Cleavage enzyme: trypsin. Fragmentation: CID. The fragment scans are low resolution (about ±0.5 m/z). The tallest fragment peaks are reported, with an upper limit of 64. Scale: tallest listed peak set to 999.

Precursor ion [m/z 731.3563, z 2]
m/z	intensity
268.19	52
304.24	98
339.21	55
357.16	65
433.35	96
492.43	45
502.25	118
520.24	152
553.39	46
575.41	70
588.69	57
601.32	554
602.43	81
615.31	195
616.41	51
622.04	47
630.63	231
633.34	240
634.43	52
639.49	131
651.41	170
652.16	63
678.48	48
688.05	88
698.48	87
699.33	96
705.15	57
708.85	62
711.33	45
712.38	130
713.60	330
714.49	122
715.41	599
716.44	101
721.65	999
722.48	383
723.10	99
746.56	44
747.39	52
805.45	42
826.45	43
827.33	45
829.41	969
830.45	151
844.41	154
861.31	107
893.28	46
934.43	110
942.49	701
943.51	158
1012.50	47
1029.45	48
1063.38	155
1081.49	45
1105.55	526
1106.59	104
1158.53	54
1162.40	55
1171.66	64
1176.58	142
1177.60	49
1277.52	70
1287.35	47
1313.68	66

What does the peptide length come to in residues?
Its length is 13 residues.

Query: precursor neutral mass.
1460.698 Da, which is the difference m/z − 1.00728 multiplied by 2.

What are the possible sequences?
SPTAYLNNPAEER
Reliability: 99%

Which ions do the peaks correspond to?
y2+ at 304.24, y3+ at 433.35, y5+ at 601.32, y6+ at 715.41, y7+ at 829.41, y8+ at 942.49, y9+ at 1105.55, y9++ at 553.39, y10+ at 1176.58, y11+ at 1277.52, y11++ at 639.49, y12++ at 688.05, b4+ at 357.16, b5+ at 520.24, b6+ at 633.34, b7+ at 747.39, b8+ at 861.31, b10+ at 1029.45, b11+ at 1158.53, b3-H2O+ at 268.19, b4-H2O+ at 339.21, b5-H2O+ at 502.25, b6-H2O+ at 615.31, b8-NH3+ at 844.41, b10-NH3+ at 1012.50, y5+ iso1 at 602.43, b6-H2O+ iso1 at 616.41, b6+ iso1 at 634.43, y6+ iso1 at 716.44, y7+ iso1 at 830.45, y8+ iso1 at 943.51, y9+ iso1 at 1106.59, y10+ iso1 at 1177.60

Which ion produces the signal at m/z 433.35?
m/z 433.35 represents y3+, namely the last 3 residues (EER), charge 1+.

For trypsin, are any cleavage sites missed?
No missed cleavages.

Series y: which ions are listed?
y2, y3, y5, y6, y7, y8, y9, y10, y11 and y12.

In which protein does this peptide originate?
Neutral ceramidase (A0A8W8L6W7), residues 183 to 195 (shared; other genes: 2).